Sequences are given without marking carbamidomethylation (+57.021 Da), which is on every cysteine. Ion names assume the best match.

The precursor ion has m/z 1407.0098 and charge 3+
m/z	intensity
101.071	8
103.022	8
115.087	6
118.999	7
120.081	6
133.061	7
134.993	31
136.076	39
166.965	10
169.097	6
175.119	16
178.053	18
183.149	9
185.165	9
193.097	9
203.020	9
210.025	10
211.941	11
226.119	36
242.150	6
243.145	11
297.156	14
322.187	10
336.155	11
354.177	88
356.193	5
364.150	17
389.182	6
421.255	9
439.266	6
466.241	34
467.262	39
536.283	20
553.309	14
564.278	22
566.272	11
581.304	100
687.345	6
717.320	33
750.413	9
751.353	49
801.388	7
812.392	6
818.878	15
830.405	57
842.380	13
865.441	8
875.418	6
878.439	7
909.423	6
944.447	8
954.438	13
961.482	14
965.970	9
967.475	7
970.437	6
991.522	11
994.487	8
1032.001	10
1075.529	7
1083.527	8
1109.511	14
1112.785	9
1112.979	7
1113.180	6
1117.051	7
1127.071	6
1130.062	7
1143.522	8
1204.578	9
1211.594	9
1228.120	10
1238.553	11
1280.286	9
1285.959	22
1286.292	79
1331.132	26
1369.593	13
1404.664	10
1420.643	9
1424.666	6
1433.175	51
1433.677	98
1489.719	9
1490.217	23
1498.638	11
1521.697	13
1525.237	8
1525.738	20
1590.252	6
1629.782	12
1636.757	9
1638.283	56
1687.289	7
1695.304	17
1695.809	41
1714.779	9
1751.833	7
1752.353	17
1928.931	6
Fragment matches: 175.119 -> y1 +R | 466.241 -> y4 +GYA | 842.380 -> y8 | 970.437 -> y9 +Q | 1083.527 -> y10 +L | 1636.757 -> y15 | 818.878 -> y15^2 | 875.418 -> y16^2 +I | 967.475 -> y18^2 +AL | 1032.001 -> y19^2 +E | 1117.051 -> y21^2 +AV | 1331.132 -> y25^2 | 1404.664 -> y26^2 +F | 1433.175 -> y27^2 +G | 1489.719 -> y28^2 +L | 1525.237 -> y29^2 +A | 1638.283 -> y31^2 +PE | 1695.304 -> y32^2 +N | 1751.833 -> y33^2 +L | 1285.959 -> y36^3 +PQQ | 364.150 -> b3 +[+42.0106]-TGY | 717.320 -> b6 +PQQ | 830.405 -> b7 +L | 944.447 -> b8 +N | 1424.666 -> y27-17^2 | 1629.782 -> y31-17^2 | 812.392 -> b7-18 | 336.155 -> a3 | 242.150 -> internal ALG | 354.177 -> internal PQQ | 356.193 -> internal QLN | 389.182 -> internal YPQ | 467.262 -> internal PQQL | 581.304 -> internal PQQLN | 101.071 -> Q immonium | 120.081 -> F immonium | 136.076 -> Y immonium | 1286.292 -> y36^3 isotope | 1433.677 -> y27^2 isotope | 1490.217 -> y28^2 isotope | 1525.738 -> y29^2 isotope | 1695.809 -> y32^2 isotope
Sequences that fit:
- [+42.0106]-TGYPQQLNPEALGFSPEDAVEALISNSHQLQGGFDGYAR (confidence 0.99)
PTMs: acetylation on the N-terminus; Molecular formula: C186H276N50O63; Theoretical neutral mass: 4217.9930 Da; Error: +3.4 ppm; Cleavages seen: 19 of 38; From protein: Transcription factor Maf (MAF, O75444); Organism: Homo sapiens; Observed mass: 4218.008 Da; Residues the ladder does not order: T1-Y3, P4-Q6, P9-E10, S15-D18, A19-V20, A22-L23, S25-Q29, G32-D35, G36-A38

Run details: Sample origin: Homo sapiens. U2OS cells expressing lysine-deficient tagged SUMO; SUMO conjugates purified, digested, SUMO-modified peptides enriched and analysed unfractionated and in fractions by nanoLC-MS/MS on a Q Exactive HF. Which fragmentation method? HCD.